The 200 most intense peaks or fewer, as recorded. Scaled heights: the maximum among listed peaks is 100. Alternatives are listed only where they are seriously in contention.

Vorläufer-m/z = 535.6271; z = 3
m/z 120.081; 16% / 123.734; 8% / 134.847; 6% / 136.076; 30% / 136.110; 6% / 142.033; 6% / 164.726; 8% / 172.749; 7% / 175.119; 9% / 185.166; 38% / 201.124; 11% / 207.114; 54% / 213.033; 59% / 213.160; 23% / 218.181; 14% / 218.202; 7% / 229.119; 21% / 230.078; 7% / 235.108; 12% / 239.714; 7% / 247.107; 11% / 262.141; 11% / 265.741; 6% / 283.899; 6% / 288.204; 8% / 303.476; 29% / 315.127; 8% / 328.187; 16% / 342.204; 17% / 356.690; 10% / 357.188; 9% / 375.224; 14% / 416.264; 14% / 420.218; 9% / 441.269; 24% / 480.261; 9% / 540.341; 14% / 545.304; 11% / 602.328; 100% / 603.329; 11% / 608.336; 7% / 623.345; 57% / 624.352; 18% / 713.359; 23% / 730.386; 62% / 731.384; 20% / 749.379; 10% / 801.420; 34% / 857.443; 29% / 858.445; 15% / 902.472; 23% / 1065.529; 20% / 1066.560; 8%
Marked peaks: 175.119 y1 +R | 288.204 y2 +L | 416.264 y3 +Q | 545.304 y4 +E | 602.328 y5 +G | 730.386 y6 +Q | 801.420 y7 +A | 902.472 y8 +T | 1065.529 y9 +Y | 213.160 b2 +IV | 342.204 b3 +E | 441.269 b4 +V | 540.341 b5 +V | 713.359 y6-NH3 | 356.690 y6-H2O(2+) | 185.166 a2 | 201.124 internal VE-CO | 229.119 internal VE | 328.187 internal VEV | 136.076 Y immonium | 357.188 y6-H2O(2+)+i | 603.329 y5+i | 731.384 y6+i
ID: IVEVVYTAQGEQLR, confident, 99%
Mods: none
Chemical formula: C71H117N19O23
Explained intensity: 54%
Bonds covered: 12 of 13
Organism: Drosophila melanogaster
Precursor neutral mass: 1603.859 Da
Order not shown by the fragments: I1-V2

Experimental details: Source organism: Drosophila melanogaster. Sample details: material: cultured cells; medium: Schneider's Drosophila medium; time: 48 h. Protein digestion was performed with trypsin. Acquisition: HCD on Q Exactive HF.